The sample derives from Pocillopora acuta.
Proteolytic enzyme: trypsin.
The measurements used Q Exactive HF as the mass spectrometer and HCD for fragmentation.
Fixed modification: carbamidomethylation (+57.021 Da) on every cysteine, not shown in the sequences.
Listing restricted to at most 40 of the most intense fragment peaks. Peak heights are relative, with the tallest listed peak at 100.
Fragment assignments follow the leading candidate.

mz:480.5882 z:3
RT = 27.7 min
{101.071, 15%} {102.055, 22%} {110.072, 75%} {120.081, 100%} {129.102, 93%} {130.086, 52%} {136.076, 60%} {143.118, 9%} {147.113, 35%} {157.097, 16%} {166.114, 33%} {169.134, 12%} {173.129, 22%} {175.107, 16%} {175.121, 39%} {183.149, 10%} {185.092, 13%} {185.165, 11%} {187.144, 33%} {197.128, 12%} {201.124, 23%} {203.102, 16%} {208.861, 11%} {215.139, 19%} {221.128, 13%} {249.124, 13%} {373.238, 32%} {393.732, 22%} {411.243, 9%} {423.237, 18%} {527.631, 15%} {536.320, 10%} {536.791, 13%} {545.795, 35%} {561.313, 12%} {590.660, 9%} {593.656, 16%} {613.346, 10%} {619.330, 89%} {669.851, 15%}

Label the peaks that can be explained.
175.121 = y1 +R; 166.114 = y2^2+ +R; 373.238 = y6^2+; 545.795 = y9^2+ +ETD; 619.330 = y10^2+ +F; 669.851 = y11^2+ +T; 203.102 = b2 +TT; 536.791 = y9-H2O^2+; 185.092 = b2-H2O; 175.107 = a2; 102.055 = E immonium; 120.081 = F immonium

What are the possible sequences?
TTFETDITSLRR (prob. 99%)

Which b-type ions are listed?
b2.